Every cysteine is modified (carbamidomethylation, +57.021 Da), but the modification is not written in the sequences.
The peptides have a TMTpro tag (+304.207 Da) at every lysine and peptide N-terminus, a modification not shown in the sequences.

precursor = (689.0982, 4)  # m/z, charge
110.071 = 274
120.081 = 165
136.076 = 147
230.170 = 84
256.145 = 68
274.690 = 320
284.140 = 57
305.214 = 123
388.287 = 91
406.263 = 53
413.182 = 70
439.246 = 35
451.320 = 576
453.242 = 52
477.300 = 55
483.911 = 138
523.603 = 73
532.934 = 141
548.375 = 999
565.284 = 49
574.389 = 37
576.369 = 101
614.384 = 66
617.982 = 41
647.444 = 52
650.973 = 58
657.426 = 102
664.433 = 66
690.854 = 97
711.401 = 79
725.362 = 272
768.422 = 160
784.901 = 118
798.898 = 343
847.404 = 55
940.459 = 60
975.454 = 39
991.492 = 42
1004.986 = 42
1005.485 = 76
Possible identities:
1. TAAYGHFGRDS[Phospho]FPWEVPK [very strong]
Modifications: phosphorylation on S11 | Chemical formula: C113[13C]14H184N27[15N]4O35P | Matched intensity: 76% | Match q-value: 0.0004 | Source protein: S-adenosylmethionine synthase isoform type-2 (MAT2A, P31153) | Residues: 374-391 | Taxon: Homo sapiens | Observed mass: 2752.364 Da | Order taken from the database: A3-Y4, F7-D10, S11-E15
Explained peaks: immonium H 110.071, immonium F 120.081, immonium Y 136.076, internal-PW-CO 256.145, y(2) 2+ 274.690, internal-PW 284.140, cleaved tag 305.214, b(1) 406.263, internal-PWE 413.182, y(1) 451.320, b(6) 2+ 453.242, b(2) 477.300, y(2) 548.375, y(3) 647.444, b(10) 2+ 690.854, b(4) 711.401, b(11)-H3PO4 2+ 725.362, b(5) 768.422, b(12)-H3PO4 2+ 798.898, b(14)-H3PO4 2+ 940.459, b(15)-H3PO4 2+ 1004.986, b(15)-H3PO4 2+ iso1 1005.485

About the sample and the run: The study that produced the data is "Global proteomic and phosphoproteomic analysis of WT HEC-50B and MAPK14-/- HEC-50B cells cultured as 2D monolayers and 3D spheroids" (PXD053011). This one is from Homo sapiens. The study asks how 3D spheroid culture, which mimics malignant peritoneal effusion, changes the proteome and phosphoproteome of high grade endometrial carcinoma cells, and whether the kinase MAPK14 (p38a) is needed for these changes. Wild type and MAPK14 knockout HEC-50B cells were grown as 2D monolayers or 3D spheroids for 12 days in biological triplicate, then TMTpro 16plex labelled and pooled. These runs are the phosphopeptide-enriched fractions of the pooled plex. Sample details: strain: HEC-50B; material: cells; time: 12 days culture; extract: phosphopeptides (Fe-NTA enrichment); mixed conditions: wild type and MAPK14 knockout, 2D monolayer and 3D spheroid; fraction: 2. Enzymatic digestion was performed using trypsin. Fragment spectra were generated by HCD and measured on Orbitrap Exploris 480.